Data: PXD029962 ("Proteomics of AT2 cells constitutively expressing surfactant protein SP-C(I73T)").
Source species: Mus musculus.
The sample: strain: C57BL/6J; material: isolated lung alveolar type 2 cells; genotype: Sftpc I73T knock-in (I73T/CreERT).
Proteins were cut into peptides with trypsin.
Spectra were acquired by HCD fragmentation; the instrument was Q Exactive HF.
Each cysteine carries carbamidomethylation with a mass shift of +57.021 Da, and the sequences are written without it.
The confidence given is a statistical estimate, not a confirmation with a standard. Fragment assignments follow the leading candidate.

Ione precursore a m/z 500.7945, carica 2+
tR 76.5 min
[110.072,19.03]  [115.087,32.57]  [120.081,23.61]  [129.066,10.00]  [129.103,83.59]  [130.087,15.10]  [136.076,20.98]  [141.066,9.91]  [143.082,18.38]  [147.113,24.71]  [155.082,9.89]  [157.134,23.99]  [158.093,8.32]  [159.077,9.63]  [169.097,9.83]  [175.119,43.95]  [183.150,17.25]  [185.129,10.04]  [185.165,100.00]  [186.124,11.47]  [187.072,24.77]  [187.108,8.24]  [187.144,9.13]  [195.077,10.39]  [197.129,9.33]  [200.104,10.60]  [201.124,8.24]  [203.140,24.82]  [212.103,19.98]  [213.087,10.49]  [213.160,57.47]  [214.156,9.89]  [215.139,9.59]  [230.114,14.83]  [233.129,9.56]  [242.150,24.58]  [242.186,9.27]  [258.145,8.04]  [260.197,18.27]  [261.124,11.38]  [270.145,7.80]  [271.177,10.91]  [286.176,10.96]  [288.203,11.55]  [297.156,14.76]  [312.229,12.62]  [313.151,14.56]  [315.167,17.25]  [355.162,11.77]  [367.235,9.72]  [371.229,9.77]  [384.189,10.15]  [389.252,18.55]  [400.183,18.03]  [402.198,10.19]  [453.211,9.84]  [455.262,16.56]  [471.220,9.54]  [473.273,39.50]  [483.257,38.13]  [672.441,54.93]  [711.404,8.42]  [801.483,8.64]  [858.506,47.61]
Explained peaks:
* 175.119 = y1
* 288.203 = y2
* 389.252 = y3
* 672.441 = y6
* 801.483 = y7
* 858.506 = y8
* 143.082 = b2
* 200.104 = b3
* 158.093 = y1-17
* 271.177 = y2-17
* 115.087 = a2
Best candidate: AAGEGLLTLR, probability 0.99
Mods: none | Theoretical neutral mass: 999.5713 Da | Matched intensity: 22% | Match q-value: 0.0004 | Neutral mass: 999.574 Da | Residues whose order the peaks leave open: G5-L7